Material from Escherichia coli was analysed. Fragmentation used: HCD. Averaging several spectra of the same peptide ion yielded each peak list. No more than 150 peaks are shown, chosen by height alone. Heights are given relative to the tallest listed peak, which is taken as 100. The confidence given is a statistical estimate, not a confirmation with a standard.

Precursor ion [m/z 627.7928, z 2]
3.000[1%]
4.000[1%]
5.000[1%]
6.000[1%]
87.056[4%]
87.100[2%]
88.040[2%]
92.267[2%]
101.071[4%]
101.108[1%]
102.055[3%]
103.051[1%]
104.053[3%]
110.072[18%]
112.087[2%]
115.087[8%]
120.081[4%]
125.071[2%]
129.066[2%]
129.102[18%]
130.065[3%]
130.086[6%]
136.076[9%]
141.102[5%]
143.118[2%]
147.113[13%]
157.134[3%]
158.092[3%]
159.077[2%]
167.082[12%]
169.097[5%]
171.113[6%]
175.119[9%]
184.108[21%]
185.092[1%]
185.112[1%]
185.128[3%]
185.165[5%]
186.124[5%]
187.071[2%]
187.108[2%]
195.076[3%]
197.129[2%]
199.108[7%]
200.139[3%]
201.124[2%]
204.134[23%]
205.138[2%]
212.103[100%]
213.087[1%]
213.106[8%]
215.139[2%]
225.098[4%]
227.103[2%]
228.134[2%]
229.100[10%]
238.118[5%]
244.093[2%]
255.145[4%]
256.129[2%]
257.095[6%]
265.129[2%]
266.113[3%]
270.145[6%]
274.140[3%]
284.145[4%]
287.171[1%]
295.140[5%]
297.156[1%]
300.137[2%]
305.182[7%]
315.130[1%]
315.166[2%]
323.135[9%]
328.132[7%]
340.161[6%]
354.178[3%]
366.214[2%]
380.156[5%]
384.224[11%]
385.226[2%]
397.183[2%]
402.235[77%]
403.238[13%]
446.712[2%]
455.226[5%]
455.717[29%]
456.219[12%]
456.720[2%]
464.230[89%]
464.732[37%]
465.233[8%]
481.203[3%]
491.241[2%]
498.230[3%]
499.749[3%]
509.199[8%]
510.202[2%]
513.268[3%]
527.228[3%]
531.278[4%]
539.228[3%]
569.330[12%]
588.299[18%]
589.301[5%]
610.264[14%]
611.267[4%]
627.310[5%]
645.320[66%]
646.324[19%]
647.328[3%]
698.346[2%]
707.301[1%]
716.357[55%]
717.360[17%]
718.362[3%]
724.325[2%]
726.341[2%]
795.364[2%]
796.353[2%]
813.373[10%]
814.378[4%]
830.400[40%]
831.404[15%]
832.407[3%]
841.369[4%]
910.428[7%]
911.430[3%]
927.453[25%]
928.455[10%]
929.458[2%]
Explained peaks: 147.113 = y1 +K, 204.134 = y2 +G, 305.182 = y3 +T, 402.235 = y4 +P, 531.278 = y5 +E, 588.299 = y6 +G, 645.320 = y7 +G, 716.357 = y8 +A, 830.400 = y9 +N, 927.453 = y10 +P, 464.230 = y10++, 499.749 = y11++ +A, 257.095 = b2 +C(pyrocam)L, 328.132 = b3 +A, 539.228 = b5 +PN, 610.264 = b6 +A, 129.102 = y1-H2O, 130.086 = y1-NH3, 186.124 = y2-H2O, 187.108 = y2-NH3, 287.171 = y3-H2O, 384.224 = y4-H2O, 513.268 = y5-H2O, 698.346 = y8-H2O, 813.373 = y9-NH3, 910.428 = y10-NH3, 455.226 = y10-H2O++, 455.717 = y10-NH3++, 229.100 = a2, 300.137 = a3, 101.071 = int(AG-CO), 129.066 = int(AG), 141.102 = int(AP-CO), 157.134 = int(LA-CO), 159.077 = int(TG), 169.097 = int(AP), 171.113 = int(PT-CO), 184.108 = int(PN-CO), 185.128 = int(LA), 187.071 = int(GE), 199.108 = int(PT), 212.103 = int(PN), 227.103 = int(EP), 238.118 = int(PTG-H2O), 244.093 = int(GGE), 256.129 = int(PTG), 315.130 = int(AGGE), 340.161 = int(PNAG), 354.178 = int(APNA), 397.183 = int(PNAGG), 87.056 = imm N, 101.108 = imm K, 102.055 = imm E, 185.112 = int(PN-CO) M+1, 205.138 = y2 M+1, 213.106 = int(PN) M+1, 385.226 = y4-H2O M+1, 403.238 = y4 M+1, 456.219 = y10-NH3++ M+1, 456.720 = y10-NH3++ M+2, 464.732 = y10++ M+1, 465.233 = y10++ M+2, 589.301 = y6 M+1, 611.267 = b6 M+1, 646.324 = y7 M+1, 647.328 = y7 M+2, 717.360 = y8 M+1, 718.362 = y8 M+2, 814.378 = y9-NH3 M+1, 831.404 = y9 M+1, 832.407 = y9 M+2, 911.430 = y10-NH3 M+1, 928.455 = y10 M+1, 929.458 = y10 M+2
Matches:
#1 C(pyrocam)LAPNAGGEPTGK | confident
PTMs: cyclised carbamidomethylation on C1
Bonds covered: 11 of 12
Protein match: Superoxide dismutase [Fe] (sodB, P0AGD3)
Location: 80-92
Protein's organism: Escherichia coli
Residues the ladder does not order: C1-L2